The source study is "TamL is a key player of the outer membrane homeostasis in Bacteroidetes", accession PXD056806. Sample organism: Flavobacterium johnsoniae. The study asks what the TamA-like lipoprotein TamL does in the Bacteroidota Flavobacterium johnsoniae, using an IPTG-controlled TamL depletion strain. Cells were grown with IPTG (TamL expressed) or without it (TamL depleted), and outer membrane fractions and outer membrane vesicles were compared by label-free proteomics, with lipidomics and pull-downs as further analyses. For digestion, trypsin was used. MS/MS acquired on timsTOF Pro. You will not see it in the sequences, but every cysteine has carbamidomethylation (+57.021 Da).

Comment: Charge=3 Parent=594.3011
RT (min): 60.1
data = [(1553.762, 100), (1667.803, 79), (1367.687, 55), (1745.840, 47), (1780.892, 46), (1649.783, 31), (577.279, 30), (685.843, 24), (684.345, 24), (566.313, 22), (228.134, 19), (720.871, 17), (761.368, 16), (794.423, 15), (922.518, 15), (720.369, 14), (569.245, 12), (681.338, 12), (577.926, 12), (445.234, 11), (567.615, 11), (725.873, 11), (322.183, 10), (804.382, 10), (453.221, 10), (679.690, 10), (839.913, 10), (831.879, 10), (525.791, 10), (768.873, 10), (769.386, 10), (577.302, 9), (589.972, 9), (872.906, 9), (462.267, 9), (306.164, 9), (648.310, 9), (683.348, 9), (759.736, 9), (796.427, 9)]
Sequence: LNNASETEKIDLMFR
Posterior probability: 0.99
Modifications: none
Molecular formula: C76H125N21O26S
Calculated mass: 1779.8825 Da
Mass error: -0.6 ppm
Backbone bonds with an ion: 8 of 14
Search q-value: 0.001
Observed mass: 1779.881 Da
Peptide ends: one end was not made by the enzyme
Order not fixed by the main ion series: A4-E8, L12-M13, F14-R15
Peak annotations: y13 (1553.762); y14 (1667.803); prec (1780.892); y14-H2O (1649.783); y4 (566.313); b2 (228.134); y12++ isotope (720.871); y6 (794.423); y7 (922.518); y12++ (720.369); y5 (681.338); y2 (322.183); y13-NH3++ (768.873)